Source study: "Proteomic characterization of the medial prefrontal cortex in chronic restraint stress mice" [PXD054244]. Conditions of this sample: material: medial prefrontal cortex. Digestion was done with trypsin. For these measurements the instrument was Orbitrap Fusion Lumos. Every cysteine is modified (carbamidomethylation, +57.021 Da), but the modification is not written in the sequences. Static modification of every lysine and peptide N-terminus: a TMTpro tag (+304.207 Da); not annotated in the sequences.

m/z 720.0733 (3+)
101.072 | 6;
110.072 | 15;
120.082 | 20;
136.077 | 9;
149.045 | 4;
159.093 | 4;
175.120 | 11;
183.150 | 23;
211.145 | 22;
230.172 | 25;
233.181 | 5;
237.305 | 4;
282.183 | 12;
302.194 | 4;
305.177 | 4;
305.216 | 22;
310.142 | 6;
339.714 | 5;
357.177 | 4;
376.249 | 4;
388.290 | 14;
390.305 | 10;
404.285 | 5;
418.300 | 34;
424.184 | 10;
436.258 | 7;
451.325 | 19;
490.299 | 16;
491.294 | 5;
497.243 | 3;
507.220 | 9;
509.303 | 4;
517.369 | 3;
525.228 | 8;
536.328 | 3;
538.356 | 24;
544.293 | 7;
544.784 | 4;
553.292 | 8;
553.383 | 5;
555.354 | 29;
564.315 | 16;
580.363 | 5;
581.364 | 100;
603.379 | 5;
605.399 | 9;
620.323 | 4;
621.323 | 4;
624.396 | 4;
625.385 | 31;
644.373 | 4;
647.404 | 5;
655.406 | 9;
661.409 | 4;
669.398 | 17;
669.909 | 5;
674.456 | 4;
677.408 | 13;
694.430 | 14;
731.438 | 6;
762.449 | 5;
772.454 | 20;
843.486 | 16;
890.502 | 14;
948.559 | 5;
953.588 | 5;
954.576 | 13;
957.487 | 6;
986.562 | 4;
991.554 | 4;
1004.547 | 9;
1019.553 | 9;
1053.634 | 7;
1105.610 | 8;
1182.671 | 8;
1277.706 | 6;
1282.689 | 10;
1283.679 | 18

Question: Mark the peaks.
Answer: 451.325 -> y1 +K | 538.356 -> y2 +S | 625.385 -> y3 +S | 772.454 -> y4 +F | 843.486 -> y5 +A | 1053.634 -> y7 +PL | 418.300 -> b1 +L | 581.364 -> b2 +Y | 890.502 -> b5 +PPD | 1004.547 -> b6 +N | 1105.610 -> b7 +T | 390.305 -> a1 | 282.183 -> int. PLA | 310.142 -> int. PPD | 424.184 -> int. PPDN | 120.082 -> Imm-F | 136.077 -> Imm-Y | 305.216 -> whole tag

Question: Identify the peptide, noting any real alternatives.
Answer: LYPPDNTPLAFSSK
Est. probability: 0.99

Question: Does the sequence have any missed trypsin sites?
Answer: None.

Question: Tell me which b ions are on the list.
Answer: b1, b2, b5, b6 and b7.

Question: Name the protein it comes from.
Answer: Isoform 2 of Splicing regulatory glutamine/lysine-rich protein 1 (Srek1, Q8BZX4-2), residues 50 to 63.

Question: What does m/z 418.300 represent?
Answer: Ion b1 is the peak at m/z 418.300: the first residue (L), charge 1+.